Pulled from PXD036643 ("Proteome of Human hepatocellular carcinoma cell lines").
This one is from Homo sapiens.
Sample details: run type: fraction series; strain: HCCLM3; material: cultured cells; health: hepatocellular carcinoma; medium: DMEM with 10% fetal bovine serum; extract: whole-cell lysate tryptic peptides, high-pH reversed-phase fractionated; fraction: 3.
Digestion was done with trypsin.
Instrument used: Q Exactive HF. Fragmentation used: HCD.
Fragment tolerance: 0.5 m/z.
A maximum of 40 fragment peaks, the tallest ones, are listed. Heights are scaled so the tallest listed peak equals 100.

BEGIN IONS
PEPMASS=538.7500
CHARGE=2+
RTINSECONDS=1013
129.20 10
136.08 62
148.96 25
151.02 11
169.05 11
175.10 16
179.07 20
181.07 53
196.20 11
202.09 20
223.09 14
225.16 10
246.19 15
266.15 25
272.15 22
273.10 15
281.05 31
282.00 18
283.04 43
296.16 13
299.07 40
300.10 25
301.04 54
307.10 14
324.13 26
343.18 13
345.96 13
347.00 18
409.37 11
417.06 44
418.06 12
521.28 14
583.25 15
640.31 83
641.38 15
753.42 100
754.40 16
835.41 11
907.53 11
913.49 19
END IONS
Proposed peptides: {"YC[Carbamidomethyl]LGSSHPR": 0.99}
Mods: carbamidomethylation on C2; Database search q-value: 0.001; Protein match: FAST kinase domain-containing protein 2, mitochondrial (FASTKD2, Q9NYY8); Stretches of unproven order: none
Annotated peaks:
175.10,y1
272.15,y2
409.37,y3
583.25,y5
640.31,y6
753.42,y7
913.49,y8
324.13,b2
296.16,a2
641.38,y6 isotope
754.40,y7 isotope